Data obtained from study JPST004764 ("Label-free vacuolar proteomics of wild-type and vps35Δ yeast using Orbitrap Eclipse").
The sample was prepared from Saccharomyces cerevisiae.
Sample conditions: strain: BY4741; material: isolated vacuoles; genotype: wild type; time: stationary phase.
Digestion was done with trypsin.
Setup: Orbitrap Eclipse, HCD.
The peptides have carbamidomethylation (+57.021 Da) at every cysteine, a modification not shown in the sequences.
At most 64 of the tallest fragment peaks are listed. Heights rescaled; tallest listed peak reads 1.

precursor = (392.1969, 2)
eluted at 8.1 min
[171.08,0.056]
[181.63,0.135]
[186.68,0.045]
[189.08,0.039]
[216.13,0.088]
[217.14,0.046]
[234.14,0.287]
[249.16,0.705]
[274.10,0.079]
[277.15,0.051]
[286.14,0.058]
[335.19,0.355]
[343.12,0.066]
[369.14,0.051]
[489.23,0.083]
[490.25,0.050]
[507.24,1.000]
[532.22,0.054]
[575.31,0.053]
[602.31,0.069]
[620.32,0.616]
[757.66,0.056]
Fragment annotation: 171.08: TS-H2O internal, 189.08: TS internal, 216.13: y2-H2O+, 234.14: y2+, 249.16: a2+, 274.10: GDT internal, 277.15: b2+, 335.19: y3+, 489.23: y5-H2O+, 507.24: y5+, 602.31: y6-H2O+, 620.32: y6+
First choice: YLGDTSK [95%]
Modified residues: none | Calculated monoisotopic mass: 782.3810 Da | Error: -2.3 ppm | Explained intensity: 85% | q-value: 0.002 | Species: Saccharomyces cerevisiae | Termini: one end was not made by the enzyme | Order not shown by the fragments: G3-D4, S6-K7